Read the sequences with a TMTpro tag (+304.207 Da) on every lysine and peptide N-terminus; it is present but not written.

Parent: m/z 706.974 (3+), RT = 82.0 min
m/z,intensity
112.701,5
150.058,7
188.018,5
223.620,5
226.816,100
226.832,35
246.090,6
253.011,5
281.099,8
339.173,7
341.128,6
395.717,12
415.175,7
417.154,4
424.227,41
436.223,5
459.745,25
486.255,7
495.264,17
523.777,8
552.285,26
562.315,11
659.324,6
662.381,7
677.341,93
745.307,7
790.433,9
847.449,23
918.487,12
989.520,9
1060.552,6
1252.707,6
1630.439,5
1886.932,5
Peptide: DAADLGAAGGMGGMGGMGGMM
Probability: 0.90
Modified residues: only the fixed ones; Explained intensity: 34%; Bond coverage: 8 of 20; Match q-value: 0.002; Precursor neutral mass: 2117.900 Da; Cleavage: one end was not made by the enzyme
Fragment matches: 150.06 y1; 246.09 int(GGM); 281.10 y2; 562.32 b3; 659.32 b4-H2O; 677.34 b4; 790.43 b5; 847.45 b6; 918.49 b7; 989.52 b8

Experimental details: The digest was prepared with trypsin. For these measurements the instrument was Orbitrap Fusion Lumos.